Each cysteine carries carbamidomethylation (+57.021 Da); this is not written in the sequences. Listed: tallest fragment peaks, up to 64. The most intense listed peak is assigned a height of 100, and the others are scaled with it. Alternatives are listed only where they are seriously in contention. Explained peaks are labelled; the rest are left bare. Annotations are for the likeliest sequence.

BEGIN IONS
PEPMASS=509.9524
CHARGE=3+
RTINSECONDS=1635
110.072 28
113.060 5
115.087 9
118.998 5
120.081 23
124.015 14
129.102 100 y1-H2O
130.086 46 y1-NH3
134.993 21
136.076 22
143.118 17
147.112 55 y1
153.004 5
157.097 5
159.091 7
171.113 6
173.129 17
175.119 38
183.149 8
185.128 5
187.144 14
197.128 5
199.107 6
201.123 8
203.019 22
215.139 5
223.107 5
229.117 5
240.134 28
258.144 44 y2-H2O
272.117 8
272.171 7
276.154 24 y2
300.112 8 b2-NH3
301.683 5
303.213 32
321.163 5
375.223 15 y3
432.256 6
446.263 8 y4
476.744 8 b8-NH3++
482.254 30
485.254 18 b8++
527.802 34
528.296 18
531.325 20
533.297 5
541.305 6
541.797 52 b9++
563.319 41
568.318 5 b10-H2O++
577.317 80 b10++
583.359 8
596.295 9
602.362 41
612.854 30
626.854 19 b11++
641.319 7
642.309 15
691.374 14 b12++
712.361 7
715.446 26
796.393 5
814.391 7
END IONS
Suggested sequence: RCRPINATLAVEK
Confidence in the match: high
Elemental formula: C64H114N22O19S
Monoisotopic mass: 1526.8351 Da
Mass error: +0.2 ppm
Share of listed intensity explained: 41%
Backbone bonds with an ion: 5 of 12
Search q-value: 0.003
Measured neutral mass: 1526.835 Da
Peptide ends: one end was not made by the enzyme

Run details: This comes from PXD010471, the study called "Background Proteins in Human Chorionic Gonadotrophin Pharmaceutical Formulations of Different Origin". Sampled organism(s): Homo sapiens. The study surveys proteins other than human chorionic gonadotrophin in commercial hCG pharmaceutical formulations. Several batches of urine-derived products and one recombinant product were digested and analysed by shotgun proteomics to identify contaminating urinary proteins. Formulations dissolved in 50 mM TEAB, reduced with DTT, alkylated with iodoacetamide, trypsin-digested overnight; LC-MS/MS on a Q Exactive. Enzyme: trypsin. Measured on Q Exactive (HCD).